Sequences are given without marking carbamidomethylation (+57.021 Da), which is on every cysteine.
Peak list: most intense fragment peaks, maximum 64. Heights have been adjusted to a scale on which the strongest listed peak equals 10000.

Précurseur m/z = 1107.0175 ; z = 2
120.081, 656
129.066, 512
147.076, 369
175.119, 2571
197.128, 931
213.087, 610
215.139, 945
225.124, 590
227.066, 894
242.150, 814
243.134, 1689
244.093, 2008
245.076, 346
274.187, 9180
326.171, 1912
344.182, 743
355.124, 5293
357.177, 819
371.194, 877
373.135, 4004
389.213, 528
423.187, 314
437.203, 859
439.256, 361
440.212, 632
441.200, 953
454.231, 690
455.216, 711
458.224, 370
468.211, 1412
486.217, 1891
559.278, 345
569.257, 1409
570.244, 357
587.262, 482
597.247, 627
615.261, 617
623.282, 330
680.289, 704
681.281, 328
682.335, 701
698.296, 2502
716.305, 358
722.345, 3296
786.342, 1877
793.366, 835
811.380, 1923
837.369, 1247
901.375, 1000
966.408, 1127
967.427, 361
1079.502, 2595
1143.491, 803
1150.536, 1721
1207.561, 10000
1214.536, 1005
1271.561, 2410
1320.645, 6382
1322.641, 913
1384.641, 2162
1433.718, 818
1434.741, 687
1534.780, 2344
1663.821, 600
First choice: EDQLETILGALEDYSM[Oxidation]DVR (99%)
PTMs: oxidation on M16; Chemical formula: C93H149N23O37S; Explained intensity: 87%; Cleavages seen: 15 of 18; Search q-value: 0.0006; Order not fixed by the main ion series: E1-D2, L11-E12, S15-M16
Annotated peaks: 175.12 (y1), 274.19 (y2), 389.21 (y3), 623.28 (y5), 786.34 (y6), 901.38 (y7), 1143.49 (y9), 1214.54 (y10), 1271.56 (y11), 1384.64 (y12), 245.08 (b2), 373.14 (b3), 486.22 (b4), 615.26 (b5), 716.31 (b6), 722.35 (y6-CH4SO), 837.37 (y7-CH4SO), 966.41 (y8-CH4SO), 1079.50 (y9-CH4SO), 1150.54 (y10-CH4SO), 1207.56 (y11-CH4SO), 1320.65 (y12-CH4SO), 1433.72 (y13-CH4SO), 1534.78 (y14-CH4SO), 1663.82 (y15-CH4SO), 227.07 (b2-H2O), 355.12 (b3-H2O), 468.21 (b4-H2O), 597.25 (b5-H2O), 698.30 (b6-H2O), 811.38 (b7-H2O), 458.22 (a4), 587.26 (a5), 129.07 (int. GA), 197.13 (int. TI-H2O), 215.14 (int. TI), 225.12 (int. LE-H2O), 242.15 (int. QL), 243.13 (int. LE), 244.09 (int. DQ), 326.17 (int. LET-H2O), 344.18 (int. LET), 357.18 (int. DQL), 371.19 (int. QLE)

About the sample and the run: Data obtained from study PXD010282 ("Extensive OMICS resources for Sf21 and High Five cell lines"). Species in the dataset: Spodoptera frugiperda and Trichoplusia ni. Experimental condition: strain: Sf21; material: cells; extract: tryptic peptides, high pH reversed-phase prefractionated; method: MaxQuant Andromeda peak list, HCD FTMS. The proteins underwent trypsin digestion. Fragment peaks have been charge-reduced to 1+ wherever their charge could be determined.